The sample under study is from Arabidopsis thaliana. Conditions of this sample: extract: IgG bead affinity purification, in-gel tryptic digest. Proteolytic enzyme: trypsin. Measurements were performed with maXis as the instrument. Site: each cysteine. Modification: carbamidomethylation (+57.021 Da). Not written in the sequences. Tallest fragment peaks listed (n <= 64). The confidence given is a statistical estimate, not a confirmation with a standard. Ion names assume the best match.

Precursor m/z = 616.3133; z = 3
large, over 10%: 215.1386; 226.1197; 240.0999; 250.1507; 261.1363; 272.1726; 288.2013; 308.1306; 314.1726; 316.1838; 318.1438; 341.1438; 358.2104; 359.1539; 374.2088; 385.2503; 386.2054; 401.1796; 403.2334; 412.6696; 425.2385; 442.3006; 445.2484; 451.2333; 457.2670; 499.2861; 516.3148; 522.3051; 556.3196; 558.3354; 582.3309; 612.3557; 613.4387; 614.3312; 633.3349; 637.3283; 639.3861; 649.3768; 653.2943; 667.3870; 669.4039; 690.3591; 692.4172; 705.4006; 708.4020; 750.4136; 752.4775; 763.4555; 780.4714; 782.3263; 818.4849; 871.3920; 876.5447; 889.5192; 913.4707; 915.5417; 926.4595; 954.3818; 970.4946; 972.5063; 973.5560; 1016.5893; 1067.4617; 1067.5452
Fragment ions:
451.2333,y3 +FER
226.1197,y3++
653.2943,y5 +SD
782.3263,y6 +E
954.3818,y8 +GD
1067.4617,y9 +I
667.3870,b7
780.4714,b8 +L
318.1438,y5-H2O++
649.3768,b7-H2O
763.4555,b8-NH3
876.5447,b9-NH3
752.4775,a8
Candidates, best first:
  RGVGPISLIGDESDFER | 0.80